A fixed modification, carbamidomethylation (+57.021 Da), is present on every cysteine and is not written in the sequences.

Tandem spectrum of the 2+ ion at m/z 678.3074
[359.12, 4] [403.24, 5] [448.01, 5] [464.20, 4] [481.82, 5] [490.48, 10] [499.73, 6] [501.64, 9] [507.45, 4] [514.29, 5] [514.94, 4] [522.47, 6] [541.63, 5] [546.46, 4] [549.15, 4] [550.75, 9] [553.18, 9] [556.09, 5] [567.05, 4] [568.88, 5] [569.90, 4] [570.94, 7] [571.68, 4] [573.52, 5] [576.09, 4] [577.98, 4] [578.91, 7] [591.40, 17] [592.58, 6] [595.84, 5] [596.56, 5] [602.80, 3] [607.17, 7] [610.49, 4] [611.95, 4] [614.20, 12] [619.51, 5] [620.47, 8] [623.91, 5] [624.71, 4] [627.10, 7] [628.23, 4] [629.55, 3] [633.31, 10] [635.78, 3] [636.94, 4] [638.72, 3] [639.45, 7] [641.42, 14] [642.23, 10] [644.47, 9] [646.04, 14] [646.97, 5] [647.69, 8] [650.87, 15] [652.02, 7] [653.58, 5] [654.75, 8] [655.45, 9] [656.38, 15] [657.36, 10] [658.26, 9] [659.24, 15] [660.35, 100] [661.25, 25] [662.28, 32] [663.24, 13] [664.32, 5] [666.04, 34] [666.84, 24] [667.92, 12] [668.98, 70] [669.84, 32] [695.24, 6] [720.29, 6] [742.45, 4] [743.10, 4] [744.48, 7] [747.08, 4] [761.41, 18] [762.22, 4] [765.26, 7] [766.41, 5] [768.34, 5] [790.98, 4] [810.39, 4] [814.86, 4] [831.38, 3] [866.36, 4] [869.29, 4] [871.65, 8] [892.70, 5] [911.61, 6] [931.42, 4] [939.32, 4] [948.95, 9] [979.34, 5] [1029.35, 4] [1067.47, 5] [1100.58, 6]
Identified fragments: 359.12 [b4-H2O+], 403.24 [y3+], 464.20 [b5+], 490.48 [y4+ or y9++], 591.40 [y5+], 592.58 [y5+ isotope], 644.47 [y6-H2O+], 662.28 [y6+], 663.24 [y6+ isotope], 668.98 [p-H2O++], 761.41 [y7+], 762.22 [y7+ isotope], 765.26 [b8+], 866.36 [b9+]
Interpretation: DSSSSMVATSVER
Probability: 99%
Modified residues: none; Mass error: -2.4 ppm; Intensity explained: 22%; Protein match: AT1G65230-like protein (KP509_16G038200, A0A8T2T287)

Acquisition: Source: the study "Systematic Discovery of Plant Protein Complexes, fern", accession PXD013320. Sample: Ceratopteris richardii. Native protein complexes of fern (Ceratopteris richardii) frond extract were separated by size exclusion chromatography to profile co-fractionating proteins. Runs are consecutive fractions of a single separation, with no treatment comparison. The sample: run type: fraction series; material: frond extract; extract: native extract, size exclusion chromatography. Proteins were proteolysed with trypsin. Spectrometer: Orbitrap Fusion. Expect fragment mass errors of up to 0.5 m/z.